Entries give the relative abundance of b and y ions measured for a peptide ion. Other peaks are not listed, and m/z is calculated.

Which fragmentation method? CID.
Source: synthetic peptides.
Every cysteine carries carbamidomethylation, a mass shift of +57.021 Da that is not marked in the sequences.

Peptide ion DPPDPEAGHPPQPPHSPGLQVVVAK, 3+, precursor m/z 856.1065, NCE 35
258.181	5	y(5)++
310.140	99	b(3)
317.218	37	y(3)
407.263	50	y(8)++
416.287	23	y(4)
425.167	206	b(4)
455.790	15	y(9)++
458.693	7	b(9)++
499.306	11	y(10)++
507.220	27	b(10)++
522.219	5	b(5)
567.835	60	y(11)++
616.362	60	y(12)++
619.775	50	b(12)++
643.414	22	y(6)
651.262	50	b(6)
664.888	999	y(13)++
668.302	77	b(13)++
716.828	27	b(14)++
728.917	22	y(14)++
756.498	23	y(7)
779.321	82	b(8)
813.519	51	y(8)
877.400	11	b(17)++
905.911	25	b(18)++
910.572	365	y(9)
916.380	554	b(9)
997.604	163	y(10)
1013.432	32	b(10)
1076.016	45	b(21)++
1125.551	101	b(22)++
1134.663	57	y(11)
1231.716	53	y(12)
1238.544	249	b(12)
1328.769	90	y(13)
1553.880	4	y(15)
1650.933	26	y(16)

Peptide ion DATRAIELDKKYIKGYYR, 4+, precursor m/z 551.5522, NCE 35
169.595	3	y(2)++
175.119	43	y(1)
187.071	36	b(2)
229.459	20	y(5)+++
251.126	13	y(3)++
258.132	21	b(5)++
267.154	4	y(6)+++
279.637	7	y(4)++
288.119	8	b(3)
314.674	33	b(6)++
338.182	86	y(2)
343.685	118	y(5)++
364.206	19	y(8)+++
379.196	33	b(7)++
400.227	50	y(6)++
406.905	663	y(9)+++
414.566	44	b(11)+++
435.738	15	b(8)++
444.220	55	b(4)
445.247	247	y(10)+++
481.758	194	y(7)++
482.942	999	y(11)+++
493.251	4	b(9)++
501.246	205	y(3)
515.257	228	b(5)
545.806	155	y(8)++
557.299	20	b(10)++
558.267	954	y(4)
563.651	30	y(13)+++
568.321	64	b(15)+++
587.330	30	y(14)+++
609.853	528	y(9)++
621.346	140	b(11)++
622.676	59	b(16)+++
628.341	249	b(6)
639.363	77	y(15)+++
667.367	776	y(10)++
673.046	848	y(16)+++
686.362	279	y(5)
696.725	88	y(17)+++
702.878	198	b(12)++
723.909	333	y(11)++
757.384	641	b(7)
759.420	678	b(13)++
788.430	200	y(12)++
799.446	154	y(6)
823.467	39	b(14)++
844.972	13	y(13)++
870.468	115	b(8)
880.491	10	y(14)++
933.510	1	b(16)++
958.541	4	y(15)++
962.509	134	y(7)
985.495	299	b(9)
1044.584	1	y(17)++
1090.604	29	y(8)
1113.590	21	b(10)
1218.699	1	y(9)
1241.685	4	b(11)
1404.748	2	b(12)

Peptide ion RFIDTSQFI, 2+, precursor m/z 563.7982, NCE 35
279.170	267	y(2)
304.177	7	b(2)
317.171	3	b(5)++
407.229	37	y(3)
417.261	63	b(3)
424.717	48	b(7)++
494.261	35	y(4)
498.251	999	b(8)++
532.288	64	b(4)
595.309	18	y(5)
633.336	72	b(5)
710.336	32	y(6)
720.367	55	b(6)
823.420	6	y(7)
848.426	594	b(7)
970.488	1	y(8)
995.495	164	b(8)

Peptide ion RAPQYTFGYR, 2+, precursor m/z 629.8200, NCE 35
175.119	1	y(1)
228.146	89	b(2)
308.664	5	b(5)++
322.164	11	y(5)++
325.198	6	b(3)
338.182	23	y(2)
359.188	16	b(6)++
395.204	62	y(3)
403.695	3	y(6)++
432.722	2	b(7)++
453.257	142	b(4)
461.233	46	b(8)++
467.725	6	y(7)++
516.251	218	y(8)++
542.272	129	y(4)
542.764	129	b(9)++
551.769	46	y(9)++
616.320	162	b(5)
643.320	96	y(5)
717.368	215	b(6)
806.383	233	y(6)
864.436	312	b(7)
921.458	415	b(8)
934.442	76	y(7)
1031.495	999	y(8)
1084.521	434	b(9)
1102.532	612	y(9)

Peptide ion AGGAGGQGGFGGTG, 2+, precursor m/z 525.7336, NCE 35
177.087	90	y(2)
186.087	78	b(3)
234.108	104	y(3)
257.124	236	b(4)
291.130	190	y(4)
314.146	184	b(5)
371.167	122	b(6)
438.198	497	y(5)
495.220	501	y(6)
499.226	947	b(7)
552.241	999	y(7)
556.247	179	b(8)
613.269	341	b(9)
680.300	250	y(8)
737.321	300	y(9)
760.337	847	b(10)
794.343	500	y(10)
817.359	396	b(11)
865.380	59	y(11)
874.380	320	b(12)
922.401	11	y(12)
975.428	8	b(13)
979.423	5	y(13)

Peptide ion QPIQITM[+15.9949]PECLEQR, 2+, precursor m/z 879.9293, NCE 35
303.178	30	y(2)
339.203	37	b(3)
432.220	57	y(3)
466.219	11	y(7)++
467.261	18	b(4)
545.304	49	y(4)
580.345	34	b(5)
590.260	35	y(9)++
681.393	20	b(6)
705.335	70	y(5)
710.832	63	y(11)++
767.374	80	y(12)++
828.428	93	b(7)
834.377	64	y(6)
925.481	4	b(8)
931.430	999	y(7)
1054.524	10	b(9)
1078.466	175	y(8)
1179.513	357	y(9)
1214.554	6	b(10)
1292.597	90	y(10)
1327.638	7	b(11)
1420.656	32	y(11)
1456.681	5	b(12)
1533.740	5	y(12)
1584.740	20	b(13)
1630.793	3	y(13)

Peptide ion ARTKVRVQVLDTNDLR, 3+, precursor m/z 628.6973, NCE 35
175.119	1	y(1)
202.119	1	y(3)++
228.146	4	b(2)
229.148	3	b(4)++
259.140	1	y(4)++
288.203	184	y(2)
329.193	1	b(3)
356.732	5	b(6)++
367.177	1	y(6)++
406.267	3	b(7)++
457.288	3	b(4)
470.296	5	b(8)++
473.254	1	y(8)++
517.273	1	y(4)
519.830	4	b(9)++
537.283	1	y(9)++
556.357	2	b(5)
576.372	10	b(10)++
586.817	5	y(10)++
618.321	29	y(5)
633.886	24	b(11)++
664.868	2	y(11)++
684.410	6	b(12)++
712.458	2	b(6)
714.402	3	y(12)++
733.348	9	y(6)
741.431	12	b(13)++
778.449	8	y(13)++
798.944	999	b(14)++
811.526	2	b(7)
828.973	35	y(14)++
846.432	10	y(7)
855.487	27	b(15)++
939.585	1	b(8)
945.500	3	y(8)
1073.559	1	y(9)
1172.627	2	y(10)

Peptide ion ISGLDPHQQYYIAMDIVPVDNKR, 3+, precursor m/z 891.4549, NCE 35
258.145	5	b(3)
303.214	6	y(2)
316.180	17	y(5)++
364.706	83	y(6)++
371.229	11	b(4)
414.240	52	y(7)++
417.257	78	y(3)
486.256	125	b(5)
528.296	56	y(9)++
532.284	69	y(4)
570.278	18	b(10)++
583.309	72	b(6)
629.335	57	y(11)++
631.352	41	y(5)
651.809	88	b(11)++
685.877	35	y(12)++
708.351	91	b(12)++
720.367	82	b(7)
728.405	999	y(6)
743.870	77	b(13)++
767.408	55	y(13)++
809.390	134	b(14)++
827.473	599	y(7)
848.426	132	b(8)
866.904	486	b(15)++
923.446	123	b(16)++
940.557	111	y(8)
972.980	97	b(17)++
976.485	112	b(9)
976.999	112	y(16)++
1021.506	27	b(18)++
1045.528	104	y(17)++
1055.584	170	y(9)
1094.054	740	y(18)++
1128.554	73	b(20)++
1139.548	47	b(10)
1151.568	90	y(19)++
1186.625	153	y(10)
1236.621	46	y(21)++
1249.623	58	b(22)++
1257.662	76	y(11)
1280.137	22	y(22)++
1302.611	56	b(11)
1370.746	18	y(12)
1415.695	43	b(12)
1486.733	17	b(13)
1533.809	11	y(13)
1617.773	20	b(14)
1696.873	3	y(14)
1732.800	13	b(15)
1845.884	9	b(16)
1944.952	11	b(17)

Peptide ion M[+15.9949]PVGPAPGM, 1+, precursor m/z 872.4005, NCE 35
245.095	2	b(2)
304.133	818	y(3)
344.164	70	b(3)
375.170	44	y(4)
401.185	55	b(4)
472.222	173	y(5)
498.238	19	b(5)
529.244	999	y(6)
569.275	721	b(6)
628.312	375	y(7)
666.328	26	b(7)
723.349	202	b(8)
725.365	84	y(8)

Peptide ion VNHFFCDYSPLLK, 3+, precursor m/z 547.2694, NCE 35
176.092	6	b(3)++
187.144	12	y(3)++
214.119	12	b(2)
235.670	52	y(4)++
260.197	112	y(2)
279.186	71	y(5)++
323.161	44	b(5)++
351.178	55	b(3)
360.718	145	y(6)++
373.281	59	y(3)
403.176	308	b(6)++
418.232	108	y(7)++
460.690	807	b(7)++
470.334	846	y(4)
498.246	493	b(4)
498.247	493	y(8)++
542.221	8	b(8)++
557.366	999	y(5)
571.781	185	y(9)++
585.737	309	b(9)++
634.264	100	b(10)++
645.314	360	b(5)
645.315	360	y(10)++
690.806	99	b(11)++
713.845	54	y(11)++
720.429	618	y(6)
747.348	162	b(12)++
805.345	89	b(6)
835.456	698	y(7)
920.372	218	b(7)
995.487	82	y(8)
1083.435	33	b(8)
1142.555	1	y(9)
1170.467	18	b(9)
1289.623	1	y(10)
1380.604	2	b(11)